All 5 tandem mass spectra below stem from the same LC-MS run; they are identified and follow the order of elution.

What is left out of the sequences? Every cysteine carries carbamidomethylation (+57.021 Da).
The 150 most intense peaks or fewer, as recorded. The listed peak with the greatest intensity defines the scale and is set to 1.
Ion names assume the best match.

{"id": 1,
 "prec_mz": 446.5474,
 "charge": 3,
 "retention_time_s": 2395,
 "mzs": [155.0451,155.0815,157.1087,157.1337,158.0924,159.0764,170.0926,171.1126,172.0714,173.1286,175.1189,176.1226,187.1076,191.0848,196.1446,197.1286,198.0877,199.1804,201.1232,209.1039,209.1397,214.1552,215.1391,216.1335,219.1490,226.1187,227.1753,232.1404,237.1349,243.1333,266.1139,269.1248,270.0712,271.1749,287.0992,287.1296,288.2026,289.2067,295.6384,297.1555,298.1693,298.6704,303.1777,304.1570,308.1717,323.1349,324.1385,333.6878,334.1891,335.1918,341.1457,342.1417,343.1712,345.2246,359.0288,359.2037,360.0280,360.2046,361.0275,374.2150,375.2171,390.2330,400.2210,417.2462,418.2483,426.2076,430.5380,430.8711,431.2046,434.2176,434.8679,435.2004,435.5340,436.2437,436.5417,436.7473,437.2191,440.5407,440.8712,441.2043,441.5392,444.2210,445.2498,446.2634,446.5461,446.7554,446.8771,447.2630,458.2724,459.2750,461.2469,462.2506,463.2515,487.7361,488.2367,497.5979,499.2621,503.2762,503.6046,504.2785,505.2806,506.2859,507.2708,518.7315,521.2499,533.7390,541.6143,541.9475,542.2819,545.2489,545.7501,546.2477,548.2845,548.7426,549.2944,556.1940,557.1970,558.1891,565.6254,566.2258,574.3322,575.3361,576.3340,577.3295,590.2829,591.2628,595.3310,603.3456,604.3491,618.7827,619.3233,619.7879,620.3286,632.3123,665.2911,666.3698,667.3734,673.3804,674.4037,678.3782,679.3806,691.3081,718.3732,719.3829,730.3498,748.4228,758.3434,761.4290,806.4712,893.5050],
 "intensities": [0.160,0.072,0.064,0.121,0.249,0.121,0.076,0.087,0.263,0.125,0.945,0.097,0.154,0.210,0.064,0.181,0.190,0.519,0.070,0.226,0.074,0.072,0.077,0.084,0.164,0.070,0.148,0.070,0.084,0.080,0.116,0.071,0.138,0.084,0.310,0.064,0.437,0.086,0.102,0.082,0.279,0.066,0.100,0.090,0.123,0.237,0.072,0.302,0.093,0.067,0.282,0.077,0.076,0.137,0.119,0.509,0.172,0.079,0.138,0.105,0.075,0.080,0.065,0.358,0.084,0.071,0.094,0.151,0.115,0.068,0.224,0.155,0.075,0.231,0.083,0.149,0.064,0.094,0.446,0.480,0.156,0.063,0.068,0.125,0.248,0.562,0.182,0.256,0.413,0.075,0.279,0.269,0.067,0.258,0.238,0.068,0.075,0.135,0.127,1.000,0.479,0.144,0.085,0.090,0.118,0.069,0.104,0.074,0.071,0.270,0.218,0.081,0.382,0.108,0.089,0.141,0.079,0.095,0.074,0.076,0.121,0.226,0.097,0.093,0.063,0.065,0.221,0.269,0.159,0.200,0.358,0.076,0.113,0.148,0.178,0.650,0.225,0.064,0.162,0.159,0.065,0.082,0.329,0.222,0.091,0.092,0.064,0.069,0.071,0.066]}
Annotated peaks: 175.12 y1, 304.16 y2, 417.25 y3, 548.28 y4, 619.32 y5, 343.17 b3, 157.11 y1-H2O, 158.09 y1-NH3, 400.22 y3-NH3, 730.35 y6-NH3, 426.21 b4-CH4SO, 440.54 prec-H2O^3, 440.87 prec-NH3^3, 446.55 prec^3, 176.12 y1 isotope, 418.25 y3 isotope, 441.20 prec-NH3^3 isotope, 441.54 prec-NH3^3 2nd isotope, 446.88 prec^3 isotope, 620.33 y5 isotope
Proposed sequence: GREM[Oxidation]TQAMLER (prob. 99%)
Theoretical neutral mass: 1336.6228 Da; Share of listed intensity explained: 19%; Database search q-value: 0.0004; Protein's organism: Ruegeria pomeroyi
Apparently also in the isolation window: GNDVSELR, charge 2, m/z 445.22; its peaks: 172.07 b2, 287.10 b3, 288.20 y2, 504.28 y4, 603.35 y5, 718.37 y6

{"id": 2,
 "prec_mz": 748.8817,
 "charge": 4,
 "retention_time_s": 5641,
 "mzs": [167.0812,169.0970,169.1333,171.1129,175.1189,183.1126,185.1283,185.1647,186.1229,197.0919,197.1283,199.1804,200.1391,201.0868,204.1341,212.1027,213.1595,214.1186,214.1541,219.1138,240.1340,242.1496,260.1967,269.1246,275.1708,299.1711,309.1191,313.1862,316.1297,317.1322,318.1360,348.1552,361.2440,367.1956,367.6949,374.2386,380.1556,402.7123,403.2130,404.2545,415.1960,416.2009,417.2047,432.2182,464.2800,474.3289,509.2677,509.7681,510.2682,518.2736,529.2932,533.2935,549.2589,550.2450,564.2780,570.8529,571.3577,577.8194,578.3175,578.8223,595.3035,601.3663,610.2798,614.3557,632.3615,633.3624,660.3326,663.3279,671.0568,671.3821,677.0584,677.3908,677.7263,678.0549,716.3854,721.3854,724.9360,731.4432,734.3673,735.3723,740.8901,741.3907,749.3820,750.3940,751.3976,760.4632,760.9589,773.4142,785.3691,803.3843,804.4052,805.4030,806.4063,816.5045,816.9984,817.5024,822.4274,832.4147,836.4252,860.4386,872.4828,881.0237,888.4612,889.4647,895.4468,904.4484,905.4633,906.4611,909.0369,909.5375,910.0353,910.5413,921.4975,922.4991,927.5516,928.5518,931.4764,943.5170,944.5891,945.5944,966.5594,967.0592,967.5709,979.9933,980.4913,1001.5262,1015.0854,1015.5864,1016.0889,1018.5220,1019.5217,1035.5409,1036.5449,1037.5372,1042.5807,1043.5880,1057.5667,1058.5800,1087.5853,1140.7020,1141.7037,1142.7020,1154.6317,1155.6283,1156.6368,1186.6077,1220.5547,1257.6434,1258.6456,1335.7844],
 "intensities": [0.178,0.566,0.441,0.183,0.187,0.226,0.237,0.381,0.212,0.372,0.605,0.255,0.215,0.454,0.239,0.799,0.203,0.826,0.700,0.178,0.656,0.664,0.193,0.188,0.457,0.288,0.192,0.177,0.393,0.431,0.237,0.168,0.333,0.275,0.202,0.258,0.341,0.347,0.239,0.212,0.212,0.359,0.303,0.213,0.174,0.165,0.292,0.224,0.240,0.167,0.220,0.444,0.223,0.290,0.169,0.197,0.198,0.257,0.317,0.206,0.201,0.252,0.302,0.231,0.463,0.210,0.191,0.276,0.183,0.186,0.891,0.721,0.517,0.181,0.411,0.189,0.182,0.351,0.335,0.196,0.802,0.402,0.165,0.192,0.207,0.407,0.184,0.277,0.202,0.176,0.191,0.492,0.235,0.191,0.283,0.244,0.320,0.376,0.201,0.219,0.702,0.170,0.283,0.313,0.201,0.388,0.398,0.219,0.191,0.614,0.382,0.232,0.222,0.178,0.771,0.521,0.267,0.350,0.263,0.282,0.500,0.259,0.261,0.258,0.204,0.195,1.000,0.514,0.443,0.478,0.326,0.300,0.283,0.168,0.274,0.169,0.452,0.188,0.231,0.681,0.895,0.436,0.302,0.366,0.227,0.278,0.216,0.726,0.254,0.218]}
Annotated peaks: 404.25 y3, 533.29 y4, 632.36 y5, 927.55 y8, 464.28 y8^2, 1042.58 y9, 595.30 y10^2, 803.38 y14^2, 895.45 y16^2, 299.17 b3, 751.40 b7, 822.43 b8, 921.50 b9, 1035.54 b10, 518.27 b10^2, 614.36 y5-H2O, 909.54 y8-H2O, 549.26 b5-H2O, 550.25 b5-NH3, 663.33 b6-NH3, 734.37 b7-NH3, 367.20 b7-H2O^2, 805.40 b8-NH3, 402.71 b8-H2O^2, 1018.52 b10-NH3, 509.27 b10-H2O^2, 1186.61 b12-NH3, 1257.64 b13-NH3, 200.14 a2, 240.13 internal PAA, 242.15 internal AAV, 367.69 b7-H2O^2 isotope, 403.21 b8-H2O^2 isotope, 509.77 b10-H2O^2 isotope, 510.27 b10-H2O^2 2nd isotope, 633.36 y5 isotope, 735.37 b7-NH3 isotope, 806.41 b8-NH3 isotope, 910.54 y8-H2O isotope, 922.50 b9 isotope, 928.55 y8 isotope, 1019.52 b10-NH3 isotope, 1036.54 b10 isotope, 1043.59 y9 isotope, 1258.65 b13-NH3 isotope
Proposed sequence: QVAMHIAAVNPAALSEAEM[Oxidation]DPVVVEKEK (prob. 90%)
Theoretical neutral mass: 2991.5045 Da; Share of listed intensity explained: 29%; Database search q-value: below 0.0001; Protein's organism: Ruegeria pomeroyi

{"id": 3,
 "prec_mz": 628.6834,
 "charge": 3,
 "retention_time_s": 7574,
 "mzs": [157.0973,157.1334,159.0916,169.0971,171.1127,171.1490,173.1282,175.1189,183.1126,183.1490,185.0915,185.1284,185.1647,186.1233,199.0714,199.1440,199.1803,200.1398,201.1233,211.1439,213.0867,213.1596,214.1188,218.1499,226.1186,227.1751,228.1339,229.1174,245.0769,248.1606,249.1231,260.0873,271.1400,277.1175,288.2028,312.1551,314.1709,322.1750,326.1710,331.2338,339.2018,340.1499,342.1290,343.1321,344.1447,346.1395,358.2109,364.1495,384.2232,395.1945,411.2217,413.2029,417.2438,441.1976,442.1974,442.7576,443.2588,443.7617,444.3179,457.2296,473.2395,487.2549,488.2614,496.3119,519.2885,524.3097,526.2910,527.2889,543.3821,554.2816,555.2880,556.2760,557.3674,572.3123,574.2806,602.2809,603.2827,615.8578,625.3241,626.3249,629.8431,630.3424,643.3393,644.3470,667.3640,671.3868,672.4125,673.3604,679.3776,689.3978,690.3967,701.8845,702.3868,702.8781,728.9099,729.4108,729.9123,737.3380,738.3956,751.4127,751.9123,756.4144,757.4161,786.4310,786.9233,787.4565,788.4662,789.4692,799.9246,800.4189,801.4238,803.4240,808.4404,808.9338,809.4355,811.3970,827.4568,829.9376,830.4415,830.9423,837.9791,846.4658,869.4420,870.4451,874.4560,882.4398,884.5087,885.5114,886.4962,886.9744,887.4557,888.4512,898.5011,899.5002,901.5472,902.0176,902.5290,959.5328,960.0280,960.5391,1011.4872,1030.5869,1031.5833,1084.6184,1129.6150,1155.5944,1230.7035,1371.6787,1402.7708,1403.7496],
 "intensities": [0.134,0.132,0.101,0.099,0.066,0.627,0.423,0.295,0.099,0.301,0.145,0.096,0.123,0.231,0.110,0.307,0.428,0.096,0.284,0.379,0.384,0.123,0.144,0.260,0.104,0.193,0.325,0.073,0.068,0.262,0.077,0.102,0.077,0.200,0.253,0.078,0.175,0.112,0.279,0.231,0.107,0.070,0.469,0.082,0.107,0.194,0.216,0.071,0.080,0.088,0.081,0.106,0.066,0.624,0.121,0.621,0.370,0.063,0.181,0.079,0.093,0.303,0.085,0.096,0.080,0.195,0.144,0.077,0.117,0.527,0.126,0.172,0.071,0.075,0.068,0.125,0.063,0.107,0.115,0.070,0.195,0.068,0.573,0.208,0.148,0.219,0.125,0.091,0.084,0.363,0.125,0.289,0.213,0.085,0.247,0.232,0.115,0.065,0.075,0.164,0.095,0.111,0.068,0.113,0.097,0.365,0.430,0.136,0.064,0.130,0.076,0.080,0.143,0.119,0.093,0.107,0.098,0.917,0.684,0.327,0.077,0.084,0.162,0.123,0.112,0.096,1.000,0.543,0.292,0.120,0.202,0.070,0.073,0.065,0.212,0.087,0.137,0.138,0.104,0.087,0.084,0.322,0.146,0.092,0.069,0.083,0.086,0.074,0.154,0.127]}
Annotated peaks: 218.15 y2, 331.23 y3, 444.32 y4, 543.38 y5, 787.46 y7, 884.51 y8, 442.76 y8^2, 1084.62 y10, 199.14 b2, 314.17 b3, 411.22 b4, 524.31 b5, 800.42 b7, 887.46 b8, 200.14 y2-H2O, 201.12 y2-NH3, 869.44 b8-H2O, 171.15 a2, 496.31 a5, 312.16 internal VDP, 326.17 internal DPL, 342.13 internal PDE, 344.14 internal DEV, 346.14 internal FES-H2O, 358.21 internal PLF, 364.15 internal FES, 413.20 internal SLPD, 441.20 internal PDEV, 457.23 internal DEVI, 473.24 internal DPLF, 487.25 internal PLFE, 554.28 internal PDEVI, 667.36 internal PDEVII, 343.13 internal PDE isotope, 442.20 internal PDEV isotope, 443.26 y8^2 isotope, 443.76 y8^2 2nd isotope, 488.26 internal PLFE isotope, 555.29 internal PDEVI isotope, 801.42 b7 isotope, 870.45 b8-H2O isotope, 885.51 y8 isotope, 888.45 b8 isotope
Proposed sequence: VVDPLFESLPDEVIIAK (prob. 99%)
Theoretical neutral mass: 1883.0292 Da; Share of listed intensity explained: 37%; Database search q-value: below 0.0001; Protein's organism: Ruegeria pomeroyi
Apparently also in the isolation window: GVINVGDSIEIVGIRDTK, charge 3, m/z 629.02; its peaks: 157.10 b2, 248.16 y2, 384.22 b4, 519.29 y4, 689.40 y6, 788.47 y7, 901.55 y8, 1030.59 y9, 1230.70 y11

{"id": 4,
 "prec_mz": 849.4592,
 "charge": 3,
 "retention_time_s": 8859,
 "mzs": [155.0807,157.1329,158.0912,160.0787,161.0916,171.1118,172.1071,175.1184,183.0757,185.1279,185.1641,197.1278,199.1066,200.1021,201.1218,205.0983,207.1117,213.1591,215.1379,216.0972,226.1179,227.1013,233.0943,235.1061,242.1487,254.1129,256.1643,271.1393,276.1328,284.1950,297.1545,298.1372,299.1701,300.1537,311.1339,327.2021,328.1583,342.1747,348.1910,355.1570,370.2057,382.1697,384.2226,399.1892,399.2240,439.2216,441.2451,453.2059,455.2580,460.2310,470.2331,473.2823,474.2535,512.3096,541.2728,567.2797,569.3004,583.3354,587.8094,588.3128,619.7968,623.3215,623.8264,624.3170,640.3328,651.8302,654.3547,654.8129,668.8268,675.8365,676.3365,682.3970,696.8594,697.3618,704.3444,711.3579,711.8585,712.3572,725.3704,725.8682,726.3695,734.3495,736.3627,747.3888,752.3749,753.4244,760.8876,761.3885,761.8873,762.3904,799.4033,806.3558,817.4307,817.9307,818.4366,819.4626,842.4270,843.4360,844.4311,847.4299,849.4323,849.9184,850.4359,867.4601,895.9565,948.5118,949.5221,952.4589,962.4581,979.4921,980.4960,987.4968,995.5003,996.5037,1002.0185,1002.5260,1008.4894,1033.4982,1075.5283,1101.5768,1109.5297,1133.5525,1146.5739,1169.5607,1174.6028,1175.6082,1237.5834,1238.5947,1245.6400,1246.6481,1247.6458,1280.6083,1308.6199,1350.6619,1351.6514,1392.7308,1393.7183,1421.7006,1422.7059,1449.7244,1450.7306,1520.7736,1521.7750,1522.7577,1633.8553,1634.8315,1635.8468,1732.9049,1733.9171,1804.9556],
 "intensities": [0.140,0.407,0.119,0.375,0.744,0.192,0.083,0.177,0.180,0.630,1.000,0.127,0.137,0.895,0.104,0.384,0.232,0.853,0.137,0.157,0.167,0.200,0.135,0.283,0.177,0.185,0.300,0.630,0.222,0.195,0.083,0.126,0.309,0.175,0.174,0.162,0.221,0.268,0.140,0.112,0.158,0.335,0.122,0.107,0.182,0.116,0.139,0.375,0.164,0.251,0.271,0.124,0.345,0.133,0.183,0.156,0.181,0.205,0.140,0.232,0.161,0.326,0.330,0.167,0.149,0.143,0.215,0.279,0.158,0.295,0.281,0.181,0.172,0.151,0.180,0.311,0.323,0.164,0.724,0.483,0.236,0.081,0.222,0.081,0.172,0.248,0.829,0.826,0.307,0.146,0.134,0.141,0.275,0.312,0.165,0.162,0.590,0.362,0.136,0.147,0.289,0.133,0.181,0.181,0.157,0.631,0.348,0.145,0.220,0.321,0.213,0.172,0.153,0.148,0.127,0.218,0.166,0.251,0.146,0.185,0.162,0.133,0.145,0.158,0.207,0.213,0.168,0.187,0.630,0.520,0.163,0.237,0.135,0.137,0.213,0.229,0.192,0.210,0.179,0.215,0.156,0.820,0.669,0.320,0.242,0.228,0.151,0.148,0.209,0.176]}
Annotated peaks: 161.09 y2, 213.16 b2, 284.20 b3, 399.22 b4, 512.31 b5, 583.34 b6, 819.46 b8, 948.51 b9, 1174.60 b11, 587.81 b11^2, 1245.64 b12, 623.32 b12^2, 1392.73 b13, 696.86 b13^2, 1449.72 b14, 725.37 b14^2, 1520.77 b15, 760.89 b15^2, 1633.86 b16, 817.43 b16^2, 1732.90 b17, 1002.02 b20^2, 1101.58 b22^2, 256.16 y3-H2O, 327.20 y4-H2O, 185.16 a2, 242.15 internal GAI, 271.14 internal AQA, 276.13 internal AFG, 298.14 internal PEA, 299.17 internal VAQ, 300.15 internal LAD, 328.16 internal QAQ, 342.17 internal AQAA, 370.21 internal VAQA, 384.22 internal QAAL, 623.83 b12^2 isotope, 697.36 b13^2 isotope, 725.87 b14^2 isotope, 726.37 b14^2 2nd isotope, 761.39 b15^2 isotope, 761.89 b15^2 2nd isotope, 762.39 b15^2 3rd isotope, 817.93 b16^2 isotope, 818.44 b16^2 2nd isotope, 949.52 b9 isotope, 1002.53 b20^2 isotope, 1175.61 b11 isotope, 1246.65 b12 isotope, 1247.65 b12 2nd isotope, 1450.73 b14 isotope, 1521.78 b15 isotope, 1733.92 b17 isotope
Proposed sequence: VLADLAVHEPEAFGAIVAQAQAALAA (prob. 99%)
Theoretical neutral mass: 2545.3540 Da; Share of listed intensity explained: 47%; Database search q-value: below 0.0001; Protein's organism: Ruegeria pomeroyi

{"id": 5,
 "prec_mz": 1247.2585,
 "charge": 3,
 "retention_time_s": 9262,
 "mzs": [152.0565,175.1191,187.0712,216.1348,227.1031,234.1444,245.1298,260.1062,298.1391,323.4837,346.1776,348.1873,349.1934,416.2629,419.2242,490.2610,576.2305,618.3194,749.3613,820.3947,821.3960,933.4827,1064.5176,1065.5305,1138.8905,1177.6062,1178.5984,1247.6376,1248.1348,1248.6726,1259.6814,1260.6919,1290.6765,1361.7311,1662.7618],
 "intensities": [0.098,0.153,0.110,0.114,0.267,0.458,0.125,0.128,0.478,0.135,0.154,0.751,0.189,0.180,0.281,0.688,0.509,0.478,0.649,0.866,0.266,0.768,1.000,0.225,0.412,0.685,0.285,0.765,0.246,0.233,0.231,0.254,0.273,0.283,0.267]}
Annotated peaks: 234.14 y2, 348.19 y3, 419.22 y4, 490.26 y5, 618.32 y6, 749.36 y7, 820.39 y8, 933.48 y9, 1064.52 y10, 1177.61 y11, 1290.68 y12, 1361.73 y13, 216.13 y2-H2O, 187.07 internal DA, 227.10 internal PE, 245.13 internal PF, 260.11 internal MQ, 298.14 internal PEA, 346.18 internal PFT, 576.23 internal PEAYD, 349.19 y3 isotope, 821.40 y8 isotope
Proposed sequence: FSEMVGGAFDSTSPFTPEAYDAAALIMLAMQAANSK (prob. 90%)
Theoretical neutral mass: 3738.7256 Da; Share of listed intensity explained: 73%; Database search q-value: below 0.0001; Protein's organism: Ruegeria pomeroyi

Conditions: Species in the dataset: Alteromonas macleodii and Ruegeria pomeroyi DSS-3. Experimental condition: strain: DSS-3; material: cells; medium: glucose + acetate. Enzyme: trypsin. What were the spectra measured on? Orbitrap Fusion.